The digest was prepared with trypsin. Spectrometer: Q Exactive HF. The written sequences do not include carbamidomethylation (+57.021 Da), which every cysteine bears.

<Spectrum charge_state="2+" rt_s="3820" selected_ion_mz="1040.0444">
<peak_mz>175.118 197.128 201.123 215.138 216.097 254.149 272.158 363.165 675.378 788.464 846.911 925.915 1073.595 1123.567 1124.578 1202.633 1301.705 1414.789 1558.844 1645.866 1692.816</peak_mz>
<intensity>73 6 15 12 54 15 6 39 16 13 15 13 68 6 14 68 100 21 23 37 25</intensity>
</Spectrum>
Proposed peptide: SQFASGSIVEGEVINSVISR - 99%
Modified residues: none
Molecular formula: C89H147N25O32
Error: +4.7 ppm
Bonds covered: 11 of 19
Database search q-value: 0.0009
Observed mass: 2078.074 Da
Fragment matches: 175.12 y1, 675.38 y6, 788.46 y7, 1073.60 y10, 1202.63 y11, 1301.71 y12, 1414.79 y13, 1558.84 y15, 1645.87 y16, 216.10 b2, 363.17 b3, 201.12 SI internal